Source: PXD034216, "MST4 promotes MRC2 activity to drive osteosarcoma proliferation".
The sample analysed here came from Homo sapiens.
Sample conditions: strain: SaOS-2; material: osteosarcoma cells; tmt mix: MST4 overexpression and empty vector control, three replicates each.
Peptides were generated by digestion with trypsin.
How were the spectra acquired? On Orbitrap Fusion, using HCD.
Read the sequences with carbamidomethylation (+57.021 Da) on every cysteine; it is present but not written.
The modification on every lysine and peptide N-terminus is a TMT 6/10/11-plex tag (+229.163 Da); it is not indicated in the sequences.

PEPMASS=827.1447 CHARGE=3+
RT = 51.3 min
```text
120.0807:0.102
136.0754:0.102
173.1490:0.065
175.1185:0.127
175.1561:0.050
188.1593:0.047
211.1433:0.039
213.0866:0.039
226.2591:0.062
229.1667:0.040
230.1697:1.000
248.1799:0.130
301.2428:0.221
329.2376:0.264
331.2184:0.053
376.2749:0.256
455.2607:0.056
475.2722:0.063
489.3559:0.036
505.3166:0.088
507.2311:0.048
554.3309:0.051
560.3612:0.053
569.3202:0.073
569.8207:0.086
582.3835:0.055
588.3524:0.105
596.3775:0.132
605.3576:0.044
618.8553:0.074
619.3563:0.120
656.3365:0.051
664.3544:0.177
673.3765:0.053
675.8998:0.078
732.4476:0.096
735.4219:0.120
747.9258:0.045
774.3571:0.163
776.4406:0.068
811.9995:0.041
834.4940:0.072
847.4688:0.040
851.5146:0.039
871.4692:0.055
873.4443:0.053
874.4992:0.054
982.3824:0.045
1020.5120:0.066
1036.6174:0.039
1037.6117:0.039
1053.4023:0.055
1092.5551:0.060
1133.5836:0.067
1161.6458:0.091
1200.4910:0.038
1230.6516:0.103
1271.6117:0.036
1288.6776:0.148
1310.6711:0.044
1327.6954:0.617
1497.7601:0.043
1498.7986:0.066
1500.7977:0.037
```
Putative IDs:
  TSGIFVKPVNMDNLEK: 99%
Chemical formula: C103[13C]12H190N23[15N]3O31S | Precursor error: -0.1 ppm | Matched intensity: 38% | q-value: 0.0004 | Organism: Homo sapiens | Residues whose order the peaks leave open: S2-G3, P8-V9, N10-M11, N13-L14
Peak annotations: 376.2749 (y1), 505.3166 (y2), 732.4476 (y4), 847.4688 (y5), 1092.5551 (y7), 1288.6776 (y9), 331.2184 (b1), 475.2722 (b3), 588.3524 (b4), 735.4219 (b5), 834.4940 (b6), 596.3775 (b7++), 874.4992 (b12++), 560.3612 (a4), 120.0807 (immonium F), 230.1697 (cleaved tag)